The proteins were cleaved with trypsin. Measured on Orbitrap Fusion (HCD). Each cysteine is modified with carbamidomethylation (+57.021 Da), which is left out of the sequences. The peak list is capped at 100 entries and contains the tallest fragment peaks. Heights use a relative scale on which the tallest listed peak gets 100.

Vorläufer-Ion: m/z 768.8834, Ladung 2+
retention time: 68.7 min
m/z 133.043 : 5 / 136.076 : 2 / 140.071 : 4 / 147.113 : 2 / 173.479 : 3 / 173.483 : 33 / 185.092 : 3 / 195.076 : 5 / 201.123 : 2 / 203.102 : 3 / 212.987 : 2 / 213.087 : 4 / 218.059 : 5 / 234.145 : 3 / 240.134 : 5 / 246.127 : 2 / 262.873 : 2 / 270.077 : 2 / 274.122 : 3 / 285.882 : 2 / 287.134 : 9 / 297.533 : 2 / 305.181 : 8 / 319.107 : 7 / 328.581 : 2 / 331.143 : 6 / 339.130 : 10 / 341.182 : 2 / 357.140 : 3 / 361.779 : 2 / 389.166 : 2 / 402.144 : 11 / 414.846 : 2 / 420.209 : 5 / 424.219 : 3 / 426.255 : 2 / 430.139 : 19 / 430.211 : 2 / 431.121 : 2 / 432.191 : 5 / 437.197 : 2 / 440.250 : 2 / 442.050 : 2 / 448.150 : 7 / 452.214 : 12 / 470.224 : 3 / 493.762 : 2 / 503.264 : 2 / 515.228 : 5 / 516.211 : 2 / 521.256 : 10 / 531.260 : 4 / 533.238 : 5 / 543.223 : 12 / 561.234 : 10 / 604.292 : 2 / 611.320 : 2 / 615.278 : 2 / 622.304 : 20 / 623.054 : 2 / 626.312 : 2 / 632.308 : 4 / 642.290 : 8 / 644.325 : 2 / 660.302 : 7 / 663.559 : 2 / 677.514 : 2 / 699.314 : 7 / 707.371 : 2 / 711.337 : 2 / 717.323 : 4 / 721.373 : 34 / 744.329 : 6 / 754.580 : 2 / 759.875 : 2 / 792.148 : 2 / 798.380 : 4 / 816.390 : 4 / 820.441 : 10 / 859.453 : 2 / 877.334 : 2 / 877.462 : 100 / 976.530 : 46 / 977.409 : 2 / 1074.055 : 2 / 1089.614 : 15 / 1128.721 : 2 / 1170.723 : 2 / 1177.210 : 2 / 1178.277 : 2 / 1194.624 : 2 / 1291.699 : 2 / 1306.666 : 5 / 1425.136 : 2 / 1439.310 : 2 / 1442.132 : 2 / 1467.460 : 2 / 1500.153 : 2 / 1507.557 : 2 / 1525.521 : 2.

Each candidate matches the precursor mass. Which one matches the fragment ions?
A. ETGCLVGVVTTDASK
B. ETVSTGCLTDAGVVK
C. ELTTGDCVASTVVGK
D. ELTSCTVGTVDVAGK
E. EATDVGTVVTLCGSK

Candidate A: ETGCLVGVVTTDASK.

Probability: 99%
Marked peaks:
| m/z | ion |
|---|---|
| 147.113 | y(1) |
| 234.145 | y(2) |
| 305.181 | y(3) |
| 420.209 | y(4) |
| 521.256 | y(5) |
| 622.304 | y(6) |
| 721.373 | y(7) |
| 820.441 | y(8) |
| 877.462 | y(9) |
| 976.530 | y(10) |
| 1089.614 | y(11) |
| 1306.666 | y(13) |
| 448.150 | b(4) |
| 561.234 | b(5) |
| 660.302 | b(6) |
| 717.323 | b(7) |
| 816.390 | b(8) |
| 604.292 | y(6)-H2O |
| 859.453 | y(9)-H2O |
| 213.087 | b(2)-H2O |
| 430.139 | b(4)-H2O |
| 543.223 | b(5)-H2O |
| 642.290 | b(6)-H2O |
| 699.314 | b(7)-H2O |
| 798.380 | b(8)-H2O |
| 203.102 | a(2) |
| 533.238 | a(5) |
| 632.308 | a(6) |
| 759.875 | parent-H2O++ |
| 201.123 | int VT |
| 218.059 | int GC |
| 246.127 | int CL-CO |
| 274.122 | int CL |
| 319.107 | int TGC |
| 331.143 | int GCL |
| 389.166 | int TTDA |
| 430.211 | int GCLV |
| 432.191 | int TGCL |
| 133.043 | immonium C(cam) |